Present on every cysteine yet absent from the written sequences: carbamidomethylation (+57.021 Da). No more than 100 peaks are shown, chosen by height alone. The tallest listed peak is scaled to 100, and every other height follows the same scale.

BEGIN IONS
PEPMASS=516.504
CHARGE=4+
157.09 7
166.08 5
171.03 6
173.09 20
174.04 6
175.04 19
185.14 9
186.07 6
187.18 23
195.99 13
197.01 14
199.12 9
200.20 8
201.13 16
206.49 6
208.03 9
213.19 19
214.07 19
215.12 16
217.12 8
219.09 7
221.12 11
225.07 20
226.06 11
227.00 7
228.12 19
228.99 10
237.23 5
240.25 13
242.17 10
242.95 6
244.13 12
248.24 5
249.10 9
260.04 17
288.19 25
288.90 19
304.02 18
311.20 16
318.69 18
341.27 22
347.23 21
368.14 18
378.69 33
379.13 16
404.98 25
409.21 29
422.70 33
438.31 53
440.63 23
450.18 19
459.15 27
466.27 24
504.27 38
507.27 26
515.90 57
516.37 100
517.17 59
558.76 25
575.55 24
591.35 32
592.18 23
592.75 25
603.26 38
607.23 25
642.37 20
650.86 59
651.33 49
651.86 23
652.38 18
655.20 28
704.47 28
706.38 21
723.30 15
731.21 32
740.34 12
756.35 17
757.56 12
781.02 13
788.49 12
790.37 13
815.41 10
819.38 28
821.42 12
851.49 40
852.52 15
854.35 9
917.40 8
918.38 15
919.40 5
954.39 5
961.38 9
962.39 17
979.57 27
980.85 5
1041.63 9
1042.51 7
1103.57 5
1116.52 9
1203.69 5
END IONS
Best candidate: VKEM(ox)VCPSHQFLEDSIK (99%)
Modifications: oxidation on M4
Elemental formula: C89H143N23O29S2
Share of listed intensity explained: 21%
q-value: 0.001
Residues the ladder does not order: V1-K2, E3-M4, E13-D14, S15-K17
Peaks accounted for: 228.12 = b(2), 347.23 = y(3), 504.27 = b(4), 558.76 = y(9) 2+, 591.35 = y(5), 603.26 = b(5), 650.86 = y(11) 2+, 704.47 = y(6), 731.21 = y(12) 2+, 851.49 = y(7), 852.52 = y(7) 13C, 918.38 = y(15) 2+, 979.57 = y(8), 1116.52 = y(9), 1203.69 = y(10)

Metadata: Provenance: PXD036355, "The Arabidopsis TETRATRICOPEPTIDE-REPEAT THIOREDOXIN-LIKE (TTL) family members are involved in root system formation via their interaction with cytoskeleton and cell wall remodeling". The sample was taken from Arabidopsis thaliana. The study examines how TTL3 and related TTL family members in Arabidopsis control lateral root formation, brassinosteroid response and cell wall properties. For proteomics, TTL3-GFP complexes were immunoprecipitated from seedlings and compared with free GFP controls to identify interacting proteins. Recorded for this sample: material: seedlings (2-week-old); extract: anti-GFP immunoprecipitate. Protease for the digest: trypsin. Data acquired on Orbitrap Fusion. Fragments were measured at unit resolution, so match them within 0.5 m/z.